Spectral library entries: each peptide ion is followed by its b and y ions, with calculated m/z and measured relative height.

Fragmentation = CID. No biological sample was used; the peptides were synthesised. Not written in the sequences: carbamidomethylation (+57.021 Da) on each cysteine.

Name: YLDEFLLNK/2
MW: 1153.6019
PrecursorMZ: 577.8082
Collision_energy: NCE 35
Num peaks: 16
244.166 2 y4(2+)
261.156 8 y2
277.155 24 b2
374.240 11 y3
392.182 9 b3
487.324 10 y4
496.277 1 y8(2+)
521.224 7 b4
634.392 17 y5
668.293 5 b5
763.435 15 y6
781.377 10 b6
878.462 100 y7
894.461 9 b7
991.546 8 y8
1008.504 2 b8

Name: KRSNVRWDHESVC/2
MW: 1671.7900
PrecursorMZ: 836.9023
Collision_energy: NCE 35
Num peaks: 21
285.203 1 b2
365.149 1 y3
371.228 1 b6(2+)
486.278 2 b4
494.192 2 y4
521.781 20 b8(2+)
585.347 2 b5
590.310 8 b9(2+)
631.250 79 y5
654.831 29 b10(2+)
698.347 7 b11(2+)
741.448 7 b6
746.277 3 y6
747.882 37 b12(2+)
772.855 17 y12(2+)
927.527 4 b7
932.357 4 y7
1042.554 100 b8
1088.458 2 y8
1187.526 2 y9
1388.601 7 y11

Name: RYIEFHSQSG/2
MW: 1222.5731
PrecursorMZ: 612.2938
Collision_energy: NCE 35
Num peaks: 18
291.130 9 y3
355.187 6 b5(2+)
378.162 9 y4
423.716 36 b6(2+)
433.256 12 b3
452.712 6 y8(2+)
467.233 24 b7(2+)
515.221 27 y5
531.262 100 b8(2+)
534.243 6 y9(2+)
562.298 67 b4
574.778 85 b9(2+)
662.289 33 y6
709.367 45 b5
791.332 6 y7
846.426 82 b6
904.416 3 y8
933.458 27 b7